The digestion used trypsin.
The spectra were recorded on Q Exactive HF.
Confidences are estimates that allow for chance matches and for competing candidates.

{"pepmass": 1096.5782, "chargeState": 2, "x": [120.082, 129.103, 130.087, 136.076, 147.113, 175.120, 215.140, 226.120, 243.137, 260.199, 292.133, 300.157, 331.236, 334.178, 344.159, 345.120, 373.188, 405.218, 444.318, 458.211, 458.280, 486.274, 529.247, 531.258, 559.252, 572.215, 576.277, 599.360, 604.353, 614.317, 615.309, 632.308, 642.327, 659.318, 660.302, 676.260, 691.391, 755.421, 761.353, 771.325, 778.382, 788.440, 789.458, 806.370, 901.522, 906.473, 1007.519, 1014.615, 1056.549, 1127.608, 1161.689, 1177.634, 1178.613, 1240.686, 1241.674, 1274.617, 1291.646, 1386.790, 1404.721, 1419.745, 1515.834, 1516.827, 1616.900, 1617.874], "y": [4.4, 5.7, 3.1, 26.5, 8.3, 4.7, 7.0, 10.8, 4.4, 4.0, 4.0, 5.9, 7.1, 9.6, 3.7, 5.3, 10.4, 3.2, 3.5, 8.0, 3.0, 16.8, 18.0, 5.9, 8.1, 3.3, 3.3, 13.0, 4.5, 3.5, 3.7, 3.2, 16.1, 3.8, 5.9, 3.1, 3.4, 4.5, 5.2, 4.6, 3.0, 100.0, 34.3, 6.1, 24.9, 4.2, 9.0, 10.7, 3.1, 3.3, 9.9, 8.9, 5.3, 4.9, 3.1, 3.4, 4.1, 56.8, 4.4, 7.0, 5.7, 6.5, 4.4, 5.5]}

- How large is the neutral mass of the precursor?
  The neutral mass is 2191.142 Da, from (m/z − 1.00728) × 2.

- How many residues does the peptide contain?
  Peptide length = 20 residues.

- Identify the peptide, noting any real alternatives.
  LGYAGNTEPQFIIPSC(cam)IAIK, probability 0.99

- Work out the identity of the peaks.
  {"120.082": "F immonium", "129.103": "y1-H2O", "130.087": "y1-NH3", "136.076": "Y immonium", "147.113": "y1", "226.120": "internal PQ", "260.199": "y2", "292.133": "internal GYA", "331.236": "y3", "334.178": "b3", "344.159": "internal AGNT", "373.188": "internal PQF", "405.218": "b4", "444.318": "y4", "458.211": "internal IPSC(cam)", "486.274": "internal PQFI", "529.247": "internal PSC(cam)IA", "559.252": "b6-NH3", "576.277": "b6", "599.360": "internal PQFII", "604.353": "y5", "659.318": "b7-H2O", "660.302": "b7-NH3", "691.391": "y6", "778.382": "a8", "788.440": "y7", "806.370": "b8", "901.522": "y8", "1014.615": "y9", "1161.689": "y10", "1274.617": "b12-NH3", "1291.646": "b12", "1386.790": "y12", "1404.721": "b13", "1515.834": "y13", "1516.827": "y13 13C", "1616.900": "y14"}

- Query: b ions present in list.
  b3, b4, b6, b8, b12 and b13.

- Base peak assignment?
  You are looking at y7 at m/z 788.440, which corresponds to the last 7 residues (PSCIAIK), charge 1+.

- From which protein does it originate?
  Actin-related protein 3 (ACTR3, P61158), residues 19 to 38.

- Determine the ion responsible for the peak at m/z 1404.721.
  m/z 1404.721 = b13; the first 13 residues (LGYAGNTEPQFII), charge 1+.